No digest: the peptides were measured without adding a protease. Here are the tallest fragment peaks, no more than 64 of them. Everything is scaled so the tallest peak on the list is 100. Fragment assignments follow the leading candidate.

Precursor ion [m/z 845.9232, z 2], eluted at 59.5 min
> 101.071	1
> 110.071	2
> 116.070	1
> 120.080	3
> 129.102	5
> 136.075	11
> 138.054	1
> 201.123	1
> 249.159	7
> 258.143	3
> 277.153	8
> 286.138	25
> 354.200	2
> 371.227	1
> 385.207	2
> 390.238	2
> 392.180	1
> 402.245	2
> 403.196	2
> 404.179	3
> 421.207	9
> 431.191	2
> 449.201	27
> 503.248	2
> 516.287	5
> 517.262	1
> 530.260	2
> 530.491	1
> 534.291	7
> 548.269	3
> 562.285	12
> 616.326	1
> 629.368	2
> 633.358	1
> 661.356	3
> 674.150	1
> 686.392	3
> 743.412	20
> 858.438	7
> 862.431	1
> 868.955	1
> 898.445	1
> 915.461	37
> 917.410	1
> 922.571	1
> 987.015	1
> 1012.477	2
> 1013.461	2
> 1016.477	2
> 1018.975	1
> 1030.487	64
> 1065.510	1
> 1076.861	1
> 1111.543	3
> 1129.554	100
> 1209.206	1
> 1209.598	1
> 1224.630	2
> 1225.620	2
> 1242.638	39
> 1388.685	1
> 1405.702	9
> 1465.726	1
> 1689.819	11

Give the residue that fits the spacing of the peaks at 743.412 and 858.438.
The residue matching the gap of 115.026 is aspartate (D), residue mass 115.027.

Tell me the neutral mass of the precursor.
1689.832 Da; that is (m/z − 1.00728) times 2.

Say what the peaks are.
y3 402.245, y4 516.287, y5 629.368, y6 686.392, y7 743.412, y8 858.438, y9 915.461, y10 1030.487, y11 1129.554, y12 1242.638, y13 1405.702, b3 286.138, b4 449.201, b5 562.285, b6 661.356, y8-NH3++ 421.207, y10-H2O 1012.477, y10-NH3 1013.461, y11-H2O 1111.543, y12-H2O 1224.630, y12-NH3 1225.620, y13-NH3 1388.685, b4-H2O 431.191, a3 258.143, a5 534.291, a6 633.358, internal IY-CO 249.159, internal IY 277.153, internal IVDG 385.207, internal IYI 390.238, internal DIY 392.180, immonium Y 136.075

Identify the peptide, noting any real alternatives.
GDIYIVDGDGGLNNRL (confidence 0.99)

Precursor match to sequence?
From the calculated m/z, 845.9234, an error of -0.2 ppm follows.

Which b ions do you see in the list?
b3, b4, b5 and b6.

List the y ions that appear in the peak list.
y3, y4, y5, y6, y7, y8, y9, y10, y11, y12 and y13.

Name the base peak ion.
m/z: 1129.554 | Ion: y11 | Description: the last 11 residues (VDGDGGLNNRL), charge 1+